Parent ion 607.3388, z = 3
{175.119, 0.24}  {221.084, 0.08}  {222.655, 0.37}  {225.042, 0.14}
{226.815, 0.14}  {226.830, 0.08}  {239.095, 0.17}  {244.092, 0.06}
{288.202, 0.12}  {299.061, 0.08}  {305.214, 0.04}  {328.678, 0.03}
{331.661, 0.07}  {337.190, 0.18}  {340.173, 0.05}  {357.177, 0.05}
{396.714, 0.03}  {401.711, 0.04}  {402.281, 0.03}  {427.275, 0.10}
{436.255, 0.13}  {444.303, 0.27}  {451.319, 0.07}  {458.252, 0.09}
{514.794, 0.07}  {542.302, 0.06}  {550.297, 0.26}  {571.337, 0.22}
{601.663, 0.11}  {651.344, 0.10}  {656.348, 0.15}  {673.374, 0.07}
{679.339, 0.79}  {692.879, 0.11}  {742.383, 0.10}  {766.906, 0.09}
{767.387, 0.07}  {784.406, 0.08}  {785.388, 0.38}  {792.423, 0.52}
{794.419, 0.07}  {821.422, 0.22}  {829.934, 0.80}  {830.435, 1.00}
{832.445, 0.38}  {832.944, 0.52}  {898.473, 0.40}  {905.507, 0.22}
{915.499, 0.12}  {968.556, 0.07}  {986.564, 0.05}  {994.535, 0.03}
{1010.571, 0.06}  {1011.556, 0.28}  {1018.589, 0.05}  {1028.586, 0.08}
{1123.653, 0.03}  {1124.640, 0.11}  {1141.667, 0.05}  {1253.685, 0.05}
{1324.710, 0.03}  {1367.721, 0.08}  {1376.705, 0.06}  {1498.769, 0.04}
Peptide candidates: {"[TMTpro]-MNELLIENDRLR": "favoured, 65%", "[TMTpro]-MNELLLENDRLR": "outside chance, 35%"}
Measured neutral mass: 1818.995 Da
Peaks accounted for (top candidate):
| m/z | ion |
|---|---|
| 175.119 | y1 |
| 222.655 | y3²⁺ |
| 244.092 | internal-NE |
| 288.202 | y2 |
| 305.214 | cleaved tag |
| 328.678 | y5-NH3²⁺ |
| 337.190 | y5²⁺ |
| 357.177 | internal-NEL |
| 401.711 | y6²⁺ |
| 427.275 | y3-NH3 |
| 436.255 | b1 |
| 444.303 | y3 |
| 458.252 | y7²⁺ |
| 514.794 | y8²⁺ |
| 542.302 | y4-NH3 |
| 550.297 | b2 |
| 571.337 | y9²⁺ |
| 601.663 | parent-NH3³⁺ |
| 651.344 | a3 |
| 656.348 | y5-NH3 |
| 673.374 | y5 |
| 679.339 | b3 |
| 692.879 | y11²⁺ |
| 766.906 | b10²⁺ |
| 784.406 | y6-H2O |
| 785.388 | y6-NH3 |
| 792.423 | b4 |
| 898.473 | y7-NH3 |
| 905.507 | b5 |
| 915.499 | y7 |
| 1010.571 | y8-H2O |
| 1011.556 | y8-NH3 |
| 1018.589 | b6 |
| 1028.586 | y8 |
| 1123.653 | y9-H2O |
| 1124.640 | y9-NH3 |
| 1141.667 | y9 |
| 1253.685 | y10-NH3 |
| 1367.721 | y11-NH3 |
| 1376.705 | b9 |

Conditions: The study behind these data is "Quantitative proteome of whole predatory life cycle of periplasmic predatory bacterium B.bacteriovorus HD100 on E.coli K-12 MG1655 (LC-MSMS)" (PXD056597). Taxon: Bdellovibrio bacteriovorus HD100. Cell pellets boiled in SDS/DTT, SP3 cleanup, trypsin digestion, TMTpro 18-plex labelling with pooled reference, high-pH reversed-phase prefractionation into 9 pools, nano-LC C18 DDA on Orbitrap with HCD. Sample conditions: strain: HD100 and K-12 MG1655; material: cell pellet; genotype: wild type; medium: Ca/HEPES buffer. Enzyme: trypsin. Acquisition instrument: Orbitrap Fusion Lumos.